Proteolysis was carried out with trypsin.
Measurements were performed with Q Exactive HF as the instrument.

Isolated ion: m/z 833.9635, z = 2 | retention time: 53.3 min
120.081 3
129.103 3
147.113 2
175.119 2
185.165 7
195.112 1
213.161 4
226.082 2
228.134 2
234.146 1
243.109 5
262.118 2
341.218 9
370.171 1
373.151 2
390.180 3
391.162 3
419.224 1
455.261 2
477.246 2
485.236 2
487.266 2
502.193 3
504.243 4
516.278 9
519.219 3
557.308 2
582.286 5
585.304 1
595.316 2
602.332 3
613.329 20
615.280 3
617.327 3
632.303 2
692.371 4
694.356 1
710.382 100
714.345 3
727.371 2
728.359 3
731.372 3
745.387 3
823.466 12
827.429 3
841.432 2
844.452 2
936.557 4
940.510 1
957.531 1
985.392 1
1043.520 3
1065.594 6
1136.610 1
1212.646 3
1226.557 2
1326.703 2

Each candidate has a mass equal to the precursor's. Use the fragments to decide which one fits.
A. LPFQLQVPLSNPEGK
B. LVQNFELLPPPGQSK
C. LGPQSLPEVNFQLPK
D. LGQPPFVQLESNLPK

Answer: B, LVQNFELLPPPGQSK.

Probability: 0.99
Assigned peaks: {"y7": 710.382, "y6": 613.329, "y8": 823.466, "y5": 516.278, "b3": 341.218, "a2": 185.165, "y10": 1065.594, "int. QN": 243.109, "y9": 936.557, "y7-H2O": 692.371, "b2": 213.161, "int. NFEL": 504.243, "immonium F": 120.081, "b5": 602.332, "b7-NH3": 827.429, "b6-NH3": 714.345, "int. NFE": 391.162, "int. QNFE": 519.219, "b6": 731.372, "y1-H2O": 129.103, "int. VQ": 228.134, "y12": 1326.703, "y6-H2O": 595.316, "y1": 147.113, "b4": 455.261, "int. PPPGQ": 477.246, "b7": 844.452, "int. NFE-H2O": 373.151, "int. NF": 262.118, "b5-NH3": 585.304, "b8-NH3": 940.510, "y4": 419.224, "y2": 234.146, "b8": 957.531, "int. PP": 195.112, "int. PGQS": 370.171}